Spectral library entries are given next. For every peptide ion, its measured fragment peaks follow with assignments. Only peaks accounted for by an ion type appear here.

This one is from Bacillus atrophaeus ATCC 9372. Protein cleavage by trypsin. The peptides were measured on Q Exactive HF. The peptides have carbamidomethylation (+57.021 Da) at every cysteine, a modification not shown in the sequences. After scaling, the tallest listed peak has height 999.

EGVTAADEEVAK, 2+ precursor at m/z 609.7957
	(102.056,91) <a1>
	(129.102,215) <y1-H2O>
	(130.086,140) <y1-NH3>
	(145.097,168) <internal-TA-CO>
	(147.112,166) <y1>
	(157.097,69) <internal-GV>
	(169.060,195) <b2-H2O>
	(173.091,129) <internal-TA>
	(187.071,745) <b2>
	(201.123,128) <y2-NH3>
	(218.150,249) <y2>
	(258.143,185) <a3>
	(268.128,167) <b3-H2O>
	(286.139,159) <b3>
	(317.217,174) <y3>
	(359.155,77) <internal-TAAD>
	(369.176,363) <b4-H2O>
	(374.118,92) <internal-DEE>
	(440.210,111) <b5-H2O>
	(445.155,136) <internal-ADEE>
	(446.258,125) <y4>
	(458.221,58) <b5>
	(557.286,53) <y5-H2O>
	(575.304,193) <y5>
	(690.329,408) <y6>
	(761.366,999) <y7>
	(832.402,729) <y8>
	(933.449,837) <y9>
Probability correct: 0.99

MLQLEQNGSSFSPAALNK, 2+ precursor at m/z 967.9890
	(147.113,88) <y1>
	(169.097,76) <internal-PA>
	(217.137,247) <a2>
	(240.133,115) <internal-PAA>
	(242.149,225) <internal-LQ>
	(245.131,161) <b2>
	(261.155,420) <y2>
	(353.217,113) <internal-PAAL>
	(371.191,162) <internal-QLE>
	(373.189,881) <b3>
	(374.240,225) <y3>
	(445.276,193) <y4>
	(467.262,73) <internal-PAALN>
	(486.273,137) <b4>
	(596.339,88) <y6-NH3>
	(613.365,999) <y6>
	(615.315,179) <b5>
	(700.397,422) <y7>
	(743.380,76) <b6>
	(847.462,159) <y8>
	(914.432,89) <b8>
	(934.489,238) <y9>
	(1021.526,238) <y10>
	(1078.547,506) <y11>
	(1174.564,94) <y12-H2O>
	(1192.594,409) <y12>
	(1303.614,285) <y13-NH3>
	(1305.582,87) <b12-NH3>
	(1320.636,279) <y13>
	(1449.676,281) <y14>
	(1545.739,97) <y15-NH3>
	(1562.751,229) <y15>
Probability correct: 0.99

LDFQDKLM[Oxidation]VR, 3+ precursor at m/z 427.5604
	(101.071,277) <imm(Q)>
	(104.053,201) <imm(M)>
	(120.081,999) <imm(F)>
	(175.118,266) <y1>
	(201.123,419) <a2>
	(229.118,253) <b2>
	(235.107,672) <internal-DF-CO>
	(244.092,129) <internal-QD>
	(244.129,99) <internal-DK>
	(263.103,132) <internal-DF>
	(274.187,88) <y2>
	(276.134,241) <internal-FQ>
	(331.704,98) <y5++>
	(357.222,250) <y3-CH4SO>
	(389.217,124) <y6++>
	(391.159,142) <internal-DFQ>
	(421.219,250) <y3>
	(444.241,386) <y7-H2O++>
	(444.735,554) <y7-NH3++>
	(453.248,160) <y7++>
	(470.308,286) <y4-CH4SO>
	(494.781,409) <y8-CH4SO++>
	(506.189,48) <internal-DFQD>
	(526.780,580) <y8++>
	(534.305,394) <y4>
	(552.294,504) <y9-CH4SO++>
	(575.289,112) <y9-H2O++>
	(575.786,113) <y9-H2O++ 13C>
	(584.296,475) <y9++>
	(598.405,208) <y5-CH4SO>
	(662.401,283) <y5>
	(713.428,585) <y6-CH4SO>
	(777.426,520) <y6>
	(841.483,174) <y7-CH4SO>
	(905.484,131) <y7>
Probability correct: 0.99

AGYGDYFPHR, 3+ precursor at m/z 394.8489
	(101.071,88) <a2>
	(110.071,15) <imm(H)>
	(120.081,245) <imm(F)>
	(129.065,95) <b2>
	(136.075,999) <imm(Y)>
	(175.119,148) <y1>
	(193.097,267) <internal-GY-CO>
	(205.118,64) <y3++>
	(221.092,88) <internal-GY>
	(235.117,33) <internal-PH>
	(251.102,41) <internal-DY-CO>
	(279.097,29) <internal-DY>
	(283.142,55) <internal-YF-CO>
	(295.150,29) <y2-NH3>
	(311.137,20) <internal-YF>
	(312.177,62) <y2>
	(336.117,110) <internal-YGD>
	(360.181,23) <y5++>
	(392.203,40) <y3-NH3>
	(393.140,25) <internal-GYGD>
	(409.229,541) <y3>
	(446.208,18) <y7++>
	(556.297,173) <y4>
	(719.360,145) <y5>
	(834.387,35) <y6>
	(891.406,135) <y7>
Probability correct: 0.99